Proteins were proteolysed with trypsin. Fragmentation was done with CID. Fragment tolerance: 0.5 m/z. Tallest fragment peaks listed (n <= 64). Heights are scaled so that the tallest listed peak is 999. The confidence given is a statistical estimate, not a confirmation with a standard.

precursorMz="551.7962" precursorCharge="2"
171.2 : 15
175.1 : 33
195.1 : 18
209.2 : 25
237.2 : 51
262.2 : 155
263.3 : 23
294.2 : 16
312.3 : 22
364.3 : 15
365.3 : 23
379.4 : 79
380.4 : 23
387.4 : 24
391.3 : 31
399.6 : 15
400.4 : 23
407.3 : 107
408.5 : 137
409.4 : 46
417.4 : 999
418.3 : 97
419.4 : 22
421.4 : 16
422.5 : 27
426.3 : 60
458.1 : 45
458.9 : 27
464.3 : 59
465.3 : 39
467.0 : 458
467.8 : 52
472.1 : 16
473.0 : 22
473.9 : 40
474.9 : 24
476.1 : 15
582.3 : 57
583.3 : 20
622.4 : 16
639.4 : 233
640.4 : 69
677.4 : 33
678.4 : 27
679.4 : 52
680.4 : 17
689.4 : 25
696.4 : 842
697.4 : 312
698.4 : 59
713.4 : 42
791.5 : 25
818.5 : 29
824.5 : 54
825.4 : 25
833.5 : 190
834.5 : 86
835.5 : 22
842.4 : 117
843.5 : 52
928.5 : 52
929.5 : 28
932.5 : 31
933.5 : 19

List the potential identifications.
- AVVHGGGVNHR - high, 99%

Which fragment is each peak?
- y1 +R, 175.1
- y2 +H, 312.3
- y3 +N, 426.3
- y5 +GV, 582.3
- y6 +G, 639.4
- y7 +G, 696.4
- y8 +H, 833.5
- y8²⁺, 417.4
- y9 +V, 932.5
- y9²⁺, 467.0
- b2 +AV, 171.2
- b4 +VH, 407.3
- b5 +G, 464.3
- b8 +GGV, 677.4
- b9 +N, 791.5
- b10 +H, 928.5
- y2-H2O, 294.2
- y7-NH3, 679.4
- a4, 379.4
- y5+i, 583.3
- y6+i, 640.4
- y7-NH3+i, 680.4
- y7+i, 697.4
- y8+i, 834.5
- b10+i, 929.5
- y9+i, 933.5

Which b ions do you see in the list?
b2, b4, b5, b8, b9 and b10.

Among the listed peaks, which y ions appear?
y1, y2, y3, y5, y6, y7, y8 and y9.

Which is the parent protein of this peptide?
Probable nicotinate-nucleotide pyrophosphorylase [carboxylating] (AZI86_00865, A0A150WMZ1, Bdellovibrio bacteriovorus), residues 141 to 151; it is shared, with other genes numbering 3.